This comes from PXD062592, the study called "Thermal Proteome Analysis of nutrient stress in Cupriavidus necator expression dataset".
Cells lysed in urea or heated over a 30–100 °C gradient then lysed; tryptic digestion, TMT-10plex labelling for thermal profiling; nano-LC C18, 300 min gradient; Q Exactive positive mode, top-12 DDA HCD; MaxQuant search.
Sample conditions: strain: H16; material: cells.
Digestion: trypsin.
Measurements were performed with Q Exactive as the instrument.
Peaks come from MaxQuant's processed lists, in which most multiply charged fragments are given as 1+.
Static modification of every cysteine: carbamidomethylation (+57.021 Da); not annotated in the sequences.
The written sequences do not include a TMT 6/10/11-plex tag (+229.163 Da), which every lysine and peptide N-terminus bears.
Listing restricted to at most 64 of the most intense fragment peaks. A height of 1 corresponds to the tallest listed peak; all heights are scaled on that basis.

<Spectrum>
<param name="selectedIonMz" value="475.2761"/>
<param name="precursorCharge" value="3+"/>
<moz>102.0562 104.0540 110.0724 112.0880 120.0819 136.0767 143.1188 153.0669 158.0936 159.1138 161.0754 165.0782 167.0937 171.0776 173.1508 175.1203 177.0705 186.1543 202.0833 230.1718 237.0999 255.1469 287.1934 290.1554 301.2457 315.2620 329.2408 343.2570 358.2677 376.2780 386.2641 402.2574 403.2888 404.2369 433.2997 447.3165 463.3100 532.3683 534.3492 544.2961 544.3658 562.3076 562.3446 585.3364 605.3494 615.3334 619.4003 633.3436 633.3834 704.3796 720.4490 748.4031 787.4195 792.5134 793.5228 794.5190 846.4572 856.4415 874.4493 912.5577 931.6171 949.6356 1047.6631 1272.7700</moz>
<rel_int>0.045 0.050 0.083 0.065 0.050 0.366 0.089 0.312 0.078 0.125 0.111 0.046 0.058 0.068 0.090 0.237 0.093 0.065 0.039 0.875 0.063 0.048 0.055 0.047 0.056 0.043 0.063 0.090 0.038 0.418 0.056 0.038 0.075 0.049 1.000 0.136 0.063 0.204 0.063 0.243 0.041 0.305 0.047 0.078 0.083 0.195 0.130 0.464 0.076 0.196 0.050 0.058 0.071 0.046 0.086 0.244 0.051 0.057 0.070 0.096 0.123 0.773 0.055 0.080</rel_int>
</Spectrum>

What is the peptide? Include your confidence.
1. SSASAATSVGK: near certain

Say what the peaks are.
whole tag = 230.1718 | y1-H2O+ = 358.2677 | y1+ = 376.2780 | b2+ = 404.2369 | y2+ = 433.2997 | y3+ = 532.3683 | b4-H2O+ = 544.2961 | b4+ = 562.3076 | a5+ = 605.3494 | b5-H2O+ = 615.3334 | y4+ = 619.4003 | b5+ = 633.3436 | b6+ = 704.3796 | y5+ = 720.4490 | b7-H2O+ = 787.4195 | b8-H2O+ = 874.4493

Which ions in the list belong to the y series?
y1, y2, y3, y4 and y5.

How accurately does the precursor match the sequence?
Against the calculated m/z of 475.2767, the error is -1.4 ppm.

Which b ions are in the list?
b2, b4, b5 and b6.

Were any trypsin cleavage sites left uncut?
No missed cleavages.